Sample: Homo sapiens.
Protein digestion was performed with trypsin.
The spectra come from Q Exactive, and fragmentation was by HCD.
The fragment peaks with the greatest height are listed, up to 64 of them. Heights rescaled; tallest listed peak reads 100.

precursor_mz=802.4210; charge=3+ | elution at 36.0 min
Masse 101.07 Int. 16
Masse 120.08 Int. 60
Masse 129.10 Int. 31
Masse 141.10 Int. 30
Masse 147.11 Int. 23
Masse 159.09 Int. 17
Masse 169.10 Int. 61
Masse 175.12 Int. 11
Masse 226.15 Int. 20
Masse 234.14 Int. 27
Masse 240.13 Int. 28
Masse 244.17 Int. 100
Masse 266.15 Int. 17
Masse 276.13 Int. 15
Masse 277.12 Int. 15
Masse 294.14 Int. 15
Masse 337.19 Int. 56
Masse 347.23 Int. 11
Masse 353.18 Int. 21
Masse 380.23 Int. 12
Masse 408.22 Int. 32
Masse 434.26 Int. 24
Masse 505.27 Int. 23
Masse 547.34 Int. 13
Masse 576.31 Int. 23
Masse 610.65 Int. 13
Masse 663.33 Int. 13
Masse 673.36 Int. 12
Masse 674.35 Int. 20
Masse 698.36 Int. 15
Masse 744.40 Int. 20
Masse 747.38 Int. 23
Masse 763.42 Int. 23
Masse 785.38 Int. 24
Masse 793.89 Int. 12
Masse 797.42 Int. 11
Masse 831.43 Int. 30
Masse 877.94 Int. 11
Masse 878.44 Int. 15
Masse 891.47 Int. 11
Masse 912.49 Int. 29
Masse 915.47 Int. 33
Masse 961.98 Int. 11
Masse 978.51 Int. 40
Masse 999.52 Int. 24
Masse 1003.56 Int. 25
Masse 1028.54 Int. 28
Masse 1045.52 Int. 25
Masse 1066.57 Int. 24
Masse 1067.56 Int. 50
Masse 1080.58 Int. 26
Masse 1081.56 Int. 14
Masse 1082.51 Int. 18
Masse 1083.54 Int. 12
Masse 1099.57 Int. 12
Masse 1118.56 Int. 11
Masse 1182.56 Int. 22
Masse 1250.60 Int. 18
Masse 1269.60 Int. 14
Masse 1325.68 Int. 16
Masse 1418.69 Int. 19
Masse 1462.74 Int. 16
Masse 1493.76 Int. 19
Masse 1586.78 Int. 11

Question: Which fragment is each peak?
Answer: y1 147.11; y2 244.17; y6 674.35; y9 1028.54; y10 1099.57; y12 1325.68; y12++ 663.33; y14 1493.76; y14++ 747.38; y16++ 831.43; y18++ 915.47; y20++ 999.52; b2 169.10; b3 240.13; b4 337.19; b5 408.22; b6 505.27; b7 576.31; b8 673.36; b9 744.40; b11 912.49; b13 1080.58; y1-H2O 129.10; y2-H2O 226.15; y7-H2O 785.38; a2 141.10; a5 380.23; internal PAP 266.15; immonium F 120.08

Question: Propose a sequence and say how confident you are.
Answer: APAPAPAPAPAPAPEAPKEPAFDPK
Confidence in the match: highly likely
Other possibilities: PAAPAPAPAPAPAPEAPKEPAFDPK, less likely

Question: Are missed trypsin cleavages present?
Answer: It contains 1, located after K18.